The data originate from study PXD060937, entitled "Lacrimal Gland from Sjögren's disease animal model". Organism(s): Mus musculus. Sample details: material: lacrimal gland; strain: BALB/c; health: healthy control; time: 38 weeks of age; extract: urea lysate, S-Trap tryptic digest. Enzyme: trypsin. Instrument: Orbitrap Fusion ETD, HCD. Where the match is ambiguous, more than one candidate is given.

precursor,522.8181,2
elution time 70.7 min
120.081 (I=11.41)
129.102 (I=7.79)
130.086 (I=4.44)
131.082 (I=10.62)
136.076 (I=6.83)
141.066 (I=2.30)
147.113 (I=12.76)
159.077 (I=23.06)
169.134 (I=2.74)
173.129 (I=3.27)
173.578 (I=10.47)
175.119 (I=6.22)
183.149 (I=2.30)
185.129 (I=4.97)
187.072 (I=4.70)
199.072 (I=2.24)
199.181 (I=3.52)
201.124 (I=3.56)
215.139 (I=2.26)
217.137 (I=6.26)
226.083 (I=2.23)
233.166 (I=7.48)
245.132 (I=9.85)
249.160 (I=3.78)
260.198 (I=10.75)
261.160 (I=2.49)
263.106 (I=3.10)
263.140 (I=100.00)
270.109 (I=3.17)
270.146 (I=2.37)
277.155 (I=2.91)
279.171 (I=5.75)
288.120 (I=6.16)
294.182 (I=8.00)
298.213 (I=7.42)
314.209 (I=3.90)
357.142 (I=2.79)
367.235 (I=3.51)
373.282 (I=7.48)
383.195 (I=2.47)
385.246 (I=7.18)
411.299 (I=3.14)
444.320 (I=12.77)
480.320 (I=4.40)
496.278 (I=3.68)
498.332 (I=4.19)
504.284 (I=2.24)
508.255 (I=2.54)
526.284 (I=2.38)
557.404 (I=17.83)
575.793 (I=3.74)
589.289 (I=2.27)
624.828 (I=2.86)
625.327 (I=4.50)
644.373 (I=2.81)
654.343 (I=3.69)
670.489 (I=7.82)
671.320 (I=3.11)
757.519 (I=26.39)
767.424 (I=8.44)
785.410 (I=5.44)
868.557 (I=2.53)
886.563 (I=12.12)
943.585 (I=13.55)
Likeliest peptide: TGESILALLK (secure)
Molecular formula: C47H85N11O15; Calculated mass: 1043.6227 Da; Explained intensity: 43%; Bonds covered: 9 of 9; Protein match: Dol-P-Man:Man(5)GlcNAc(2)-PP-Dol alpha-1,3-mannosyltransferase (Alg3, Q8K2A8); Residues: 312-321; Neutral mass: 1043.622 Da
Fragment annotation: y1 147.11 | y2 260.20 | y3 373.28 | y4 444.32 | y5 557.40 | y6 670.49 | y7 757.52 | y8 886.56 | y9 943.59 | b2 159.08 | b3 288.12 | y1-H2O 129.10 | y1-NH3 130.09 | y8-H2O 868.56 | b2-H2O 141.07 | b3-H2O 270.11 | b4-H2O 357.14 | b7-H2O 654.34 | a2 131.08 | internal ILA 298.21 | internal SIL 314.21 | internal SILA 385.25 | internal ILAL 411.30